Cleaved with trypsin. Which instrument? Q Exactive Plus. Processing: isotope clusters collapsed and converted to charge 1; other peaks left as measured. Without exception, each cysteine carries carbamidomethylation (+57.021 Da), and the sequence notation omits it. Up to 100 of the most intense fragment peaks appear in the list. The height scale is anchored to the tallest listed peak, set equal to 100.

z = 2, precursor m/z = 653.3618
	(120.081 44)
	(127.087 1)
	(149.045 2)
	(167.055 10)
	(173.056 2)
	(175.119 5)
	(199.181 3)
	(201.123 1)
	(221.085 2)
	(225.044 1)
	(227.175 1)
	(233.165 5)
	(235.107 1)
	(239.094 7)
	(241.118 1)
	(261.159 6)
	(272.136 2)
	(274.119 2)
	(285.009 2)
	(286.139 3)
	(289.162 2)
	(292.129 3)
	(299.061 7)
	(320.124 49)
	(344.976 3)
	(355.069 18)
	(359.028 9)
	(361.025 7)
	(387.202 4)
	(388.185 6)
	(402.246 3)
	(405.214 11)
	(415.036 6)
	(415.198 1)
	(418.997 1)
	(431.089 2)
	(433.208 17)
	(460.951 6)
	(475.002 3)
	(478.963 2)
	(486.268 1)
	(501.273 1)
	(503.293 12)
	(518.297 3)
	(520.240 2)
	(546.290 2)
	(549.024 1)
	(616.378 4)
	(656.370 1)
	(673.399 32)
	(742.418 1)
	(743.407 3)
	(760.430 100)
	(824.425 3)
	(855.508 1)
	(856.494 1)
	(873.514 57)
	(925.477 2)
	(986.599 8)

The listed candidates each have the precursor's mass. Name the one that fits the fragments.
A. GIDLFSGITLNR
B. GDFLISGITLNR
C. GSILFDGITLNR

Choice B (GDFLISGITLNR).

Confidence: 99%
Labelled peaks:
120.081 → imm. F
173.056 → b2
175.119 → y1
199.181 → int(LI-CO)
201.123 → int(IS)
227.175 → int(LI)
233.165 → int(FL-CO)
261.159 → int(FL)
272.136 → y2-NH3
289.162 → y2
292.129 → a3
320.124 → b3
402.246 → y3
405.214 → a4
415.198 → b4-H2O
433.208 → b4
486.268 → y4-NH3
503.293 → y4
518.297 → a5
546.290 → b5
616.378 → y5
656.370 → y6-NH3
673.399 → y6
742.418 → y7-H2O
743.407 → y7-NH3
760.430 → y7
855.508 → y8-H2O
856.494 → y8-NH3
873.514 → y8
986.599 → y9